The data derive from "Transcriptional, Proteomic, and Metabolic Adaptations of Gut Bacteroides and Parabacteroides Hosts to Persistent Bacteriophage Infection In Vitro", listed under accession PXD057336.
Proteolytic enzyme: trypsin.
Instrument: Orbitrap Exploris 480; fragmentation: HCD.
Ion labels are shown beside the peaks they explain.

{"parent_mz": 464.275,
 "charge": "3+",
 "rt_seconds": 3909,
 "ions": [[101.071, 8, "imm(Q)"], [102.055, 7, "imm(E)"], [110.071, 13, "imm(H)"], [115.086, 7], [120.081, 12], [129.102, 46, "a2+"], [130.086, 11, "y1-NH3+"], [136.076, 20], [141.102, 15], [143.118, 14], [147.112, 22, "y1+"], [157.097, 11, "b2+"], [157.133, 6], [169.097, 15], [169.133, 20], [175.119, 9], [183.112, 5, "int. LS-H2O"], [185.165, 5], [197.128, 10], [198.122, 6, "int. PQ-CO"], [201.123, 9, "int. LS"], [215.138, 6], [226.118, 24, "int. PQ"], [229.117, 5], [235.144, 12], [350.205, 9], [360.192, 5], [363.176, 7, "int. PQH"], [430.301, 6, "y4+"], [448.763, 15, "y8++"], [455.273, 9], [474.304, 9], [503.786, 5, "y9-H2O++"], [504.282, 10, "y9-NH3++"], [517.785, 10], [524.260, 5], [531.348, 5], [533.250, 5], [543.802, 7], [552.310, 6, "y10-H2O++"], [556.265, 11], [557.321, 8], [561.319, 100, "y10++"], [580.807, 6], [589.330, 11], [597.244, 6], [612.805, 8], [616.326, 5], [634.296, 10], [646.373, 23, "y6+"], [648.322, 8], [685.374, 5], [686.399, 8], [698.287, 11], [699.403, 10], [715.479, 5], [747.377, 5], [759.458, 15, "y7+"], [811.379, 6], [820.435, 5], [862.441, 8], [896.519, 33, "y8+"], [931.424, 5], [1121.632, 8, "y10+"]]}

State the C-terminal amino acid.
Lysine (K)

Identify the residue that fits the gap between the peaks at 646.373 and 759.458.
The observed gap, 113.085, agrees with the residue mass of leucine or isoleucine (L/I), 113.084.

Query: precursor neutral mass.
The expression (m/z − 1.00728) × 3 evaluates to 1389.803 Da.

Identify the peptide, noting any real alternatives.
  VGIPQHLSELGIK: 99%

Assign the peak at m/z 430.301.
The identity of the m/z 430.301 peak is y4+: the last 4 residues (LGIK), charge 1+.

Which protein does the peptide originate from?
Lactaldehyde reductase (fucO, A0A6N2U182, Bacteroides intestinalis), residues 386 to 398; it is shared, with other genes numbering 5.

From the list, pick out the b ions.
b2.

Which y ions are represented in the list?
y1, y4, y6, y7, y8 and y10.